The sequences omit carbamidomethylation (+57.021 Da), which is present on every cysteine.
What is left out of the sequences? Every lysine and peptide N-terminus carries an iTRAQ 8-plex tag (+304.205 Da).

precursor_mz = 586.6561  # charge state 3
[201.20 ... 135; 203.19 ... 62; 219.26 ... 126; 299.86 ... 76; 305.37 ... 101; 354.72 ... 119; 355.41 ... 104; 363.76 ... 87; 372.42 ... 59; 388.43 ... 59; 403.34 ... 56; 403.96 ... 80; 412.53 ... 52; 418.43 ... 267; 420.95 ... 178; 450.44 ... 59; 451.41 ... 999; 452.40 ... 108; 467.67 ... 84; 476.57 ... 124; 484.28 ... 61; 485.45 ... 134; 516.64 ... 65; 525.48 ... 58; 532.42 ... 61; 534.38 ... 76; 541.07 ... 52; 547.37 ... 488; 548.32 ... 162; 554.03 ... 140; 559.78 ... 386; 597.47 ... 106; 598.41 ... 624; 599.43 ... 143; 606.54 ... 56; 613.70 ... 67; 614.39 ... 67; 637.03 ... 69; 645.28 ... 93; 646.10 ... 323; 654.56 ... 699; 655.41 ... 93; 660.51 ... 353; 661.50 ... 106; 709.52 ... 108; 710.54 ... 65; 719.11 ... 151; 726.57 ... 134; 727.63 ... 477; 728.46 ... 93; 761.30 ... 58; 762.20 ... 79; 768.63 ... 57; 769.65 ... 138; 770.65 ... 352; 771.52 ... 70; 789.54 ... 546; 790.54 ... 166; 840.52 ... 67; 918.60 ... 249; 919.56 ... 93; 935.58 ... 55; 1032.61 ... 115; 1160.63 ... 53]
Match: LELEENQM(+15.99)K
Confidence: very high
Elemental formula: C61[13C]14H128N18[15N]2O25S
Intensity explained: 60%
Bond coverage: 8 of 8
Ions assigned: 299.86: y2++, 363.76: y3++, 418.43: b1, 420.95: y4++, 451.41: y1, 452.40: y1 13C, 476.57: y5-H2O++, 485.45: y5++, 547.37: b2, 548.32: b2 13C, 597.47: y7-H2O++, 598.41: y2, 599.43: y2 13C, 606.54: y7++, 654.56: b8++, 660.51: b3, 661.50: b3 13C, 709.52: y3-NH3, 710.54: y3-NH3 13C, 726.57: y3, 789.54: b4, 790.54: b4 13C, 840.52: y4, 918.60: b5, 919.56: b5 13C, 1032.61: b6, 1160.63: b7

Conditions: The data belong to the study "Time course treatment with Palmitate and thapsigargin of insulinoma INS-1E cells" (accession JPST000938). The sample originates from Rattus rattus. Proteins digested, iTRAQ 8-plex labelled, pooled, fractionated by liquid chromatography (fractions each run separately), analysed by LC-MS/MS on LTQ Orbitrap Velos. Recorded for this sample: material: INS-1E insulinoma cells; strain: INS-1E. Enzyme used for proteolysis: trypsin. Instrument and fragmentation method: LTQ Orbitrap Velos, CID. MS2 resolution: low (0.5 m/z tolerance).